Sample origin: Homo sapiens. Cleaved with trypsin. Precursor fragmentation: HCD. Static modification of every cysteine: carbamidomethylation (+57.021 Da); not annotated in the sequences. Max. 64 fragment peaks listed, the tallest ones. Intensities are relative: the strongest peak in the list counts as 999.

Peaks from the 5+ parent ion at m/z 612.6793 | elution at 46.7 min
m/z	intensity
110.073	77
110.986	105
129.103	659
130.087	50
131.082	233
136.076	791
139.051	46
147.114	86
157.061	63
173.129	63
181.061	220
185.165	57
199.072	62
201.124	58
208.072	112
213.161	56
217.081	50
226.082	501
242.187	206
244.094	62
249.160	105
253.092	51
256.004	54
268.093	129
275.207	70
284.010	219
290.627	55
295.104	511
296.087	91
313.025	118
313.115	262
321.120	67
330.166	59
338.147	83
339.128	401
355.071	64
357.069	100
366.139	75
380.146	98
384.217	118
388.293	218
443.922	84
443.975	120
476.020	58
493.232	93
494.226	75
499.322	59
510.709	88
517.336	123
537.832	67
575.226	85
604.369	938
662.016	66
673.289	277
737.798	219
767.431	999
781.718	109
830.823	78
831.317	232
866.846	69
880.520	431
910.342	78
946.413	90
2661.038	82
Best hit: [Acetyl]-ENSANCPMMHQEHEELTVLYSELKK
Reliability: probable, 90%
Formula: C129H203N35O45S3; Precursor mass error: -7.6 ppm; Explained intensity: 45%; Bond coverage: 7 of 24; From protein: Fc receptor-like protein 3 (FCRL3, Q96P31); Position in protein: 673-697; Measured neutral mass: 3058.360 Da; Order taken from the database: E1-V18
Interpreted peaks:
110.073	77	immonium H
110.986	105	n/a
129.103	659	y_1-H2O
130.087	50	y_1-NH3
131.082	233	n/a
136.076	791	immonium Y
139.051	46	n/a
147.114	86	y_1
157.061	63	n/a
173.129	63	n/a
181.061	220	n/a
185.165	57	n/a
199.072	62	n/a
201.124	58	n/a
208.072	112	n/a
213.161	56	n/a
217.081	50	n/a
226.082	501	n/a
242.187	206	n/a
244.094	62	n/a
249.160	105	n/a
253.092	51	n/a
256.004	54	n/a
268.093	129	b_2-H2O
275.207	70	y_2
284.010	219	n/a
290.627	55	n/a
295.104	511	n/a
296.087	91	n/a
313.025	118	n/a
313.115	262	n/a
321.120	67	n/a
330.166	59	int(SEL)
338.147	83	n/a
339.128	401	n/a
355.071	64	n/a
357.069	100	n/a
366.139	75	n/a
380.146	98	int(YSE)
384.217	118	y_6^2
388.293	218	y_3
443.922	84	n/a
443.975	120	n/a
476.020	58	n/a
493.232	93	int(LYSE)
494.226	75	n/a
499.322	59	y_4-H2O
510.709	88	n/a
517.336	123	y_4
537.832	67	n/a
575.226	85	n/a
604.369	938	y_5
662.016	66	n/a
673.289	277	n/a
737.798	219	n/a
767.431	999	y_6
781.718	109	n/a
830.823	78	n/a
831.317	232	n/a
866.846	69	n/a
880.520	431	y_7
910.342	78	n/a
946.413	90	n/a
2661.038	82	n/a